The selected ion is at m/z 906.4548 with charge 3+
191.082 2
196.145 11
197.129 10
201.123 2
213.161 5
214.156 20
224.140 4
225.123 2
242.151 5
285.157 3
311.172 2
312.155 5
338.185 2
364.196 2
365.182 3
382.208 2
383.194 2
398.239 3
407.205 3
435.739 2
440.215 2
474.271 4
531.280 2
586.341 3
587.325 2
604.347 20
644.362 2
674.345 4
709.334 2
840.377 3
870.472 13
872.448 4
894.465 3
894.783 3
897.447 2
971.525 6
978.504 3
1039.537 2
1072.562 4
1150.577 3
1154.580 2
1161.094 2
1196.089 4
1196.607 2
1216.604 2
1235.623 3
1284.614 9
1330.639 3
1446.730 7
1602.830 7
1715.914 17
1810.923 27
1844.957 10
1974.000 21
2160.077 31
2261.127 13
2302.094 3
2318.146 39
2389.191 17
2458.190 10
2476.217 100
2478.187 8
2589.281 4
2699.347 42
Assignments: y4+ (474.271), y6+ +AE (674.345), y8+ +PV (870.472), y8++ (435.739), y9+ +T (971.525), y10+ +T (1072.562), y11+ +Y (1235.623), y13+ +PN (1446.730), y14+ +R (1602.830), y15+ +I (1715.914), y16+ +E (1844.957), y17+ +E (1974.000), y18+ +W (2160.077), y19+ +T (2261.127), y20+ +G (2318.146), y21+ +A (2389.191), y22+ +S (2476.217), b2+ +QI (242.151), y17-H2O++ (978.504), y20-H2O++ (1150.577), y22-H2O+ (2458.190), b2-H2O+ (224.140), b2-NH3+ (225.123), b3-H2O+ (311.172), b3-NH3+ (312.155), b4-H2O+ (382.208), b4-NH3+ (383.194), b5-NH3+ (440.215), a2+ (214.156), PV internal (197.129), IS internal (201.123)
Best hit: QISAGTWEEIRPNYTTPVAEALDR (0.99)
Formula: C119H185N33O40 | Monoisotopic mass: 2716.3457 Da | Intensity explained: 66% | Bond coverage: 16 of 23 | Protein: ATPase family associated with various cellular activities (AAA) (SRIMR7_32705, A0ABY3ZAL5) | Location: 151-174 | Observed mass: 2716.343 Da

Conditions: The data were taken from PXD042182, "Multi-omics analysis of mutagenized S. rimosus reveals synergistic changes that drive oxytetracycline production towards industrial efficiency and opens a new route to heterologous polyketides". Origin (species): Streptomyces rimosus subsp. rimosus. Experimental condition: material: cells. Proteins were cut into peptides with trypsin. Tandem mass spectra were obtained on Q Exactive HF. Charge deconvolution was applied to those fragments whose charge was readable.